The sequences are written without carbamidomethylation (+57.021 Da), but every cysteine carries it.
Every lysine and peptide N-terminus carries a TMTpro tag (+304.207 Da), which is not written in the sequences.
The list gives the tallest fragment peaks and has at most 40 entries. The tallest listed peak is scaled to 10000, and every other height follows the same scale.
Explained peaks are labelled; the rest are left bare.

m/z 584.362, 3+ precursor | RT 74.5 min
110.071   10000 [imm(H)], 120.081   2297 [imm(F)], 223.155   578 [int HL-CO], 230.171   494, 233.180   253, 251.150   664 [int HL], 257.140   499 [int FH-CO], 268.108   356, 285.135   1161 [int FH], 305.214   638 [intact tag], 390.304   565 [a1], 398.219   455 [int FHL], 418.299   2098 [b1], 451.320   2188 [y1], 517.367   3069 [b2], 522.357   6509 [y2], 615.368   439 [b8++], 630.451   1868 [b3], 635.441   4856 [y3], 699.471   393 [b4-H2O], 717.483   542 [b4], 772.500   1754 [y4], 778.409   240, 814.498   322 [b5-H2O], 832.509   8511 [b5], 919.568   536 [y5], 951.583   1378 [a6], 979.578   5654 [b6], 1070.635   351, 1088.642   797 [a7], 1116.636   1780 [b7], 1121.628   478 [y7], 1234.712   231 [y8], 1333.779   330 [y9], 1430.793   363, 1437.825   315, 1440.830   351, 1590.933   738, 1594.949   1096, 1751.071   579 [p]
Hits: {"IVISDFHLAK": "confident"}
Molecular formula: C70[13C]14H137N15[15N]4O20 | Explained intensity: 93% | Cleavages seen: 9 of 9 | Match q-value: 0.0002 | Protein match: CaM kinase-like vesicle-associated protein (Camkv, Q63092) | Stretches of unproven order: none

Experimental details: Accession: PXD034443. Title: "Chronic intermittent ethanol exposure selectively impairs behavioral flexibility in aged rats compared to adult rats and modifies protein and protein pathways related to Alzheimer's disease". Organism: Rattus norvegicus. Experimental condition: material: hippocampus; time: young adult (8 weeks old at start); tmt mix: ethanol gavage and water gavage rats; fraction: 16. Protease for the digest: trypsin. Run on Q Exactive HF.